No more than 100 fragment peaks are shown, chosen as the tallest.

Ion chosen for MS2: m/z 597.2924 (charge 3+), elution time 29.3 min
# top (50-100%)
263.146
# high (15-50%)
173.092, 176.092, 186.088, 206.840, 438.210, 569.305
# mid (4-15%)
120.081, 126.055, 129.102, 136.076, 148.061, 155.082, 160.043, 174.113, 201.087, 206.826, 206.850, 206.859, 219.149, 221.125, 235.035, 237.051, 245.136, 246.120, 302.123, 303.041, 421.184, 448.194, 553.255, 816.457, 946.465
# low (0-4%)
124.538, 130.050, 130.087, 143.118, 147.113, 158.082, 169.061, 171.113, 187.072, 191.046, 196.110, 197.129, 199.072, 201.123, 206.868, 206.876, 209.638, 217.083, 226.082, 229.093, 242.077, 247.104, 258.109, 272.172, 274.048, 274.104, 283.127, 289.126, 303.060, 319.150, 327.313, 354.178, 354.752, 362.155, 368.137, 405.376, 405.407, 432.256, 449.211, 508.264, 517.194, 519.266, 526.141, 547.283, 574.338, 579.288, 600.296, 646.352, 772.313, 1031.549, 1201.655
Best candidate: AEGDSEGLSQGLVDREK [90%]
Molecular formula: C72H120N22O31
Precursor mass error: +3.6 ppm
Cleavages seen: 9 of 16
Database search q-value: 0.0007
From protein: Chromogranin-A (CHGA, P10645)
Residues: 199-215
Observed mass: 1788.855 Da
Explained peaks: 129.102 y1-H2O, 130.087 y1-NH3, 147.113 y1, 173.092 a2, 201.087 b2, 258.109 b3, 432.256 y3, 547.283 y4, 646.352 y5, 816.457 y7, 1031.549 y9, 1201.655 y11

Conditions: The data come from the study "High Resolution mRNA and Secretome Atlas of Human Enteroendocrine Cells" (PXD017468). The sample was taken from Homo sapiens. Conditioned medium collected 24 h after 10 µM forskolin stimulation; 10 kDa filtrate peptides desalted by C18 and SCX STAGE tips; nano-LC on Poroshell C18 (95 min gradient), Orbitrap HF-X, data-dependent top-15 HCD. Sample conditions: material: organoid conditioned medium; treatment: forskolin; dose: 10 µM; time: 24 h secretion after 5 days differentiation; extract: 10 kDa filtrate, endogenous peptides. Proteins were cut into peptides with trypsin. Acquired with HCD fragmentation.